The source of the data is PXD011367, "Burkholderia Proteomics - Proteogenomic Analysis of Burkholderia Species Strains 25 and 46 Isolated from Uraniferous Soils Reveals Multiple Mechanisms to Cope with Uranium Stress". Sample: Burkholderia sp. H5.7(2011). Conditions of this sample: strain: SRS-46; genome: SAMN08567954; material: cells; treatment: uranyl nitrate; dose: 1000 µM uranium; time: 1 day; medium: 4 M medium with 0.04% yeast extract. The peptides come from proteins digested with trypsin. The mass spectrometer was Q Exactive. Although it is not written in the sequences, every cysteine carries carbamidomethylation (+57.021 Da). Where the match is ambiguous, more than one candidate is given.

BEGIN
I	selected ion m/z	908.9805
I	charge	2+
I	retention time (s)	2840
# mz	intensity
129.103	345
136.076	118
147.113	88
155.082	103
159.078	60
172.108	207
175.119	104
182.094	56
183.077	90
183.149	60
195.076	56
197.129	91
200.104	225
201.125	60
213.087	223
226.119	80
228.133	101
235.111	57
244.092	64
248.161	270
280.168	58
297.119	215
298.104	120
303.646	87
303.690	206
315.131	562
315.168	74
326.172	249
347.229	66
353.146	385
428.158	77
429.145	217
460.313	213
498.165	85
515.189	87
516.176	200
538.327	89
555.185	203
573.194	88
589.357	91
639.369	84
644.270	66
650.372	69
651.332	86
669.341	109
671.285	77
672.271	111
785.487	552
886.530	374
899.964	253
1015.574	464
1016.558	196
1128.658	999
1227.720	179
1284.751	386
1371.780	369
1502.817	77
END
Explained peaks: no assignments
Assignment: unidentified
Observed mass: 1815.946 Da